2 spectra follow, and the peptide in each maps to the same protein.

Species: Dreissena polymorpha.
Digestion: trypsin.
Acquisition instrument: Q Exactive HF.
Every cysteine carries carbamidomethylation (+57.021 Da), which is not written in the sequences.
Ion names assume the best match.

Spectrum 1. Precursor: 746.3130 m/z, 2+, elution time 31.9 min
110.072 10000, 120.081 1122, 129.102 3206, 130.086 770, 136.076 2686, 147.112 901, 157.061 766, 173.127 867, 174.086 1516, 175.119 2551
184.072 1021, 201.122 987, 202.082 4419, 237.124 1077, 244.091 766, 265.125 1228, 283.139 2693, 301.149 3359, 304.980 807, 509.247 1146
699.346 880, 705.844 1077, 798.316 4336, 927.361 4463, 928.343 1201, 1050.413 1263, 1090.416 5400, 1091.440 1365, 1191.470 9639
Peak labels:
  175.12 y1 +R
  509.25 y4 +NGY
  798.32 y6 +CE
  927.36 y7 +E
  1090.42 y8 +Y
  1191.47 y9 +T
  202.08 b2 +NS
  301.15 b3 +V
  184.07 b2-H2O
  283.14 b3-H2O
  174.09 a2
  173.13 internal VT-CO
  201.12 internal VT
  244.09 internal EN
  136.08 Imm-Y
Candidate: NSVTYECENGYR - confident

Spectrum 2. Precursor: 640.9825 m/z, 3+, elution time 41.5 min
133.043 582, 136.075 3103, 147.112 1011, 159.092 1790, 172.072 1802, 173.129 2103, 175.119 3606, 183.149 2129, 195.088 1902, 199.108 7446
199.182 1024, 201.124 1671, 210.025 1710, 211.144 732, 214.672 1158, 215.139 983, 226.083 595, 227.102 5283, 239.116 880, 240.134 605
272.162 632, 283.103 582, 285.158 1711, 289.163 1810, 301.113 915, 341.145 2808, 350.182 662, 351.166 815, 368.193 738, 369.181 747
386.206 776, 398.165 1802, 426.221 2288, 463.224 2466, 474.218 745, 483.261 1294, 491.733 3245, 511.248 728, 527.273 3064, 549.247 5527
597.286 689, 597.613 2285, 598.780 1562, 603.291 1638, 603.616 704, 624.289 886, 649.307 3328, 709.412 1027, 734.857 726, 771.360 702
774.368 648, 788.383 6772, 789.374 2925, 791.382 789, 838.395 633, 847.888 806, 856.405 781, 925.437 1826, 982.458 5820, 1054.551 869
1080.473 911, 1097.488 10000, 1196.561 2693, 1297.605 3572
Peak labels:
  175.12 y1 +R
  289.16 y2 +N
  426.22 y3 +H
  527.27 y4 +T
  788.38 y6 +FN
  925.44 y7 +H
  463.22 y7++
  982.46 y8 +G
  491.73 y8++
  1097.49 y9 +N(+0.98)
  549.25 y9++
  1196.56 y10 +V
  598.78 y10++
  1297.61 y11 +T
  649.31 y11++
  791.38 y14++ +NGI
  603.29 y16+++ +PE
  211.14 b2 +IP
  511.25 b5 +ENG
  624.29 y5-NH3
  771.36 y6-NH3
  1080.47 y9-NH3
  183.15 a2
  172.07 internal NG
  173.13 internal TV-CO
  195.09 internal GH
  199.11 internal PE-CO
  201.12 internal TV
  215.14 internal IT
  227.10 internal PE
  239.12 internal TH
  272.16 internal GIT
  283.10 internal ENG-H2O
  285.16 internal NGI
  301.11 internal ENG
  341.15 internal PEN
  386.21 internal NGIT
  398.17 internal PENG
Candidate: IPENGITVN(+0.98)GHFNTHNR - confident

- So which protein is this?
  Sushi, von Willebrand factor type A, EGF and pentraxin domain-containing protein 1 (DPMN_082738, A0A9D3Y9T2).